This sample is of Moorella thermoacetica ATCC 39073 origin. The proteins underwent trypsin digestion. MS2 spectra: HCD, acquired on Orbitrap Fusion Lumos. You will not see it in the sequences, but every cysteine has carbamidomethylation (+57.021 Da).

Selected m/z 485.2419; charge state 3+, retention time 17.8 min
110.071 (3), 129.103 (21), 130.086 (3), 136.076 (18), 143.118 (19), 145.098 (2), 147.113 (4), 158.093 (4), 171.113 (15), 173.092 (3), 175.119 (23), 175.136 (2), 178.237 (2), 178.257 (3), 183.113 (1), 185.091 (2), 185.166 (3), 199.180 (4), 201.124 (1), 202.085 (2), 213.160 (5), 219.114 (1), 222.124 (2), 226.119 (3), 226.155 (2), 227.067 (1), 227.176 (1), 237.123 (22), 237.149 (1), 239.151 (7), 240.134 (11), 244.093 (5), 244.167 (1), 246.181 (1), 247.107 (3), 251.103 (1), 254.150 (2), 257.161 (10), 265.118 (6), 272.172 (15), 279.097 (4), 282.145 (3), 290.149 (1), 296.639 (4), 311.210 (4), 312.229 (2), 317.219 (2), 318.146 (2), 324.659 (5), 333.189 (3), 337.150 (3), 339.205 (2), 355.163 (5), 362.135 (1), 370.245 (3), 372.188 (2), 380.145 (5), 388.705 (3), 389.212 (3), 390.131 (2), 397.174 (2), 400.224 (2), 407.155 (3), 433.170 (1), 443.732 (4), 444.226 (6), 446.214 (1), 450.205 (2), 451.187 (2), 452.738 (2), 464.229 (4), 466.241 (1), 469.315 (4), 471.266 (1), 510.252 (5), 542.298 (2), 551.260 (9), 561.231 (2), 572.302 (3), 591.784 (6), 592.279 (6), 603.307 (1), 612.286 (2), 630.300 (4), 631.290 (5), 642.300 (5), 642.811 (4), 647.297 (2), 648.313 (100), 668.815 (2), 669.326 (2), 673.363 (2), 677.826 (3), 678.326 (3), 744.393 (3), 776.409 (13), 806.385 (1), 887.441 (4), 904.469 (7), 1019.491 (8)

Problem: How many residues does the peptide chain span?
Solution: Length: 13 residues.

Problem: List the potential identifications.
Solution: VATYDQKPSMSAR [98%]

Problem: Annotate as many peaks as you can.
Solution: imm. Y 136.076, a2 143.118, internal-AT-CO 145.098, y1-NH3 158.093, b2 171.113, internal-AT 173.092, y1 175.119, internal-PS 185.091, internal-KP 226.155, internal-TY-CO 237.123, internal-DQ 244.093, a3 244.167, internal-TY-H2O 247.107, internal-YD-CO 251.103, b3-H2O 254.150, internal-QK 257.161, internal-TY 265.118, internal-YD 279.097, y6++ 324.659, y3 333.189, internal-TYD-H2O 362.135, internal-DQK 372.188, internal-TYD 380.145, y7++ 388.705, internal-YDQ 407.155, y8-H2O++ 443.732, y8-NH3++ 444.226, y4-H2O 446.214, y8++ 452.738, y4 464.229, y9++ 510.252, y5 551.260, y10++ 591.784, y6-H2O 630.300, y6-NH3 631.290, y11++ 642.300, y6 648.313, y12-H2O++ 668.815, y12++ 677.826, y12++ isotope 678.326, y7 776.409, y8-NH3 887.441, y8 904.469, y9 1019.491

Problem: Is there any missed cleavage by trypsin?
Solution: No site was missed.